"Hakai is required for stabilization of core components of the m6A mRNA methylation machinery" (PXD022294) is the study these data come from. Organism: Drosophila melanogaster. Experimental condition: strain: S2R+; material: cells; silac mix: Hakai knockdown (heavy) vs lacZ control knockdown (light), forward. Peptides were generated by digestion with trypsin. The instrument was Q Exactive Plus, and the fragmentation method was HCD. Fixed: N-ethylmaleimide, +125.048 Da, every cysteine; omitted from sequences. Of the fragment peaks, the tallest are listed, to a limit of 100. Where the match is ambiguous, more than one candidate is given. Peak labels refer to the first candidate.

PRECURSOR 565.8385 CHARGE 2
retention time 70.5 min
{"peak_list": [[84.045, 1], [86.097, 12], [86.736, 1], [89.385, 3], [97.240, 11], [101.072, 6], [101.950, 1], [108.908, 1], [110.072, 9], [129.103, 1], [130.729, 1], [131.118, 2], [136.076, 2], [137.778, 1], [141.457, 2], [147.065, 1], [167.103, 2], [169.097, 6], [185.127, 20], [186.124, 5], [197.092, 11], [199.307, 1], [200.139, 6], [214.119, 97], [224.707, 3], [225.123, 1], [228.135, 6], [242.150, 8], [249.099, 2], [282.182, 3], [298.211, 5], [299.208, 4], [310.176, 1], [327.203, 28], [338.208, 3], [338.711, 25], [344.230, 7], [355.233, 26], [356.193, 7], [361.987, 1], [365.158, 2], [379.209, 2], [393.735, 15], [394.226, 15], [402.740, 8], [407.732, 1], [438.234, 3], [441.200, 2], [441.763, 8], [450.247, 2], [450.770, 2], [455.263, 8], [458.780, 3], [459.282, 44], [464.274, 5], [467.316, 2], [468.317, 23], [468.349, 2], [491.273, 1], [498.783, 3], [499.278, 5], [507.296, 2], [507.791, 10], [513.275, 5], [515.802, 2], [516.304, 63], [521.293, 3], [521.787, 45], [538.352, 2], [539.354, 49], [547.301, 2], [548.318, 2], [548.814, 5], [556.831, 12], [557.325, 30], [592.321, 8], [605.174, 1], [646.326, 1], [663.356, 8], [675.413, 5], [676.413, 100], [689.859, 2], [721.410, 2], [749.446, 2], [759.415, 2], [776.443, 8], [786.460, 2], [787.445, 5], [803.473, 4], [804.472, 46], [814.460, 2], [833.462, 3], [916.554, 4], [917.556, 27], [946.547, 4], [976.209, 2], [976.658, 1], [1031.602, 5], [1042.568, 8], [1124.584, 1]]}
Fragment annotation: 185.127: y1 | 298.211: y2 | 355.233: y3 | 468.317: y4 | 539.354: y5 | 676.413: y6 | 338.711: y6++ | 804.472: y7 | 402.740: y7++ | 917.556: y8 | 459.282: y8++ | 1031.602: y9 | 516.304: y9++ | 214.119: b2 | 327.203: b3 | 455.263: b4 | 592.321: b5 | 663.356: b6 | 776.443: b7 | 833.462: b8 | 946.547: b9 | 338.208: y3-NH3 | 787.445: y7-NH3 | 394.226: y7-NH3++ | 450.770: y8-NH3++ | 507.791: y9-NH3++ | 197.092: b2-NH3 | 310.176: b3-NH3 | 438.234: b4-NH3 | 646.326: b6-NH3 | 759.415: b7-NH3 | 186.124: a2 | 299.208: a3 | 556.831: prec-H2O++ | 557.325: prec-NH3++ | 200.139: internal-NL-CO | 228.135: internal-NL | 242.150: internal-LQ | 356.193: internal-NLQ | 379.209: internal-LQH | 450.247: internal-LQHA | 84.045: imm. Q-NH3 | 86.097: imm. L/I | 101.072: imm. Q | 110.072: imm. H
Top hit: VNLQHALGLR(+10) 0.99
Formula: C43[13C]6H85N13[15N]4O13; Precursor error: +2.6 ppm; Order not shown by the fragments: none